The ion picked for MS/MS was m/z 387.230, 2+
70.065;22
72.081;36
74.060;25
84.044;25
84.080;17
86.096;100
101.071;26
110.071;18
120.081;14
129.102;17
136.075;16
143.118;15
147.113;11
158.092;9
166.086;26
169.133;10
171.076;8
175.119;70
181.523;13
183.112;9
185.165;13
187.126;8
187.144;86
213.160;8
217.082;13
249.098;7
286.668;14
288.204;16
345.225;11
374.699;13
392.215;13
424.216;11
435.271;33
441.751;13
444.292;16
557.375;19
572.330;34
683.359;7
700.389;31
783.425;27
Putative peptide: TDLVGLR, 98%
PTMs: none
Molecular formula: C33H60N10O11
Monoisotopic mass: 772.4443 Da
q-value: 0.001
From protein: B-box zinc finger domain-containing protein (TGME49_242320, A0A125YZK2)
Position in protein: 879-885
Taxon: Toxoplasma gondii
Fragment assignments:
immonium V 72.081
a1 74.060
immonium L/I 86.096
y1-NH3 158.092
y1 175.119
b2 217.082
y2 288.204
y3 345.225
y4 444.292
y5 557.375

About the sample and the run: The sample material stems from Toxoplasma gondii ME49. The sample: strain: ME49; extract: in-gel tryptic digest. Digestion protease: trypsin. The peptides were measured on Orbitrap Eclipse.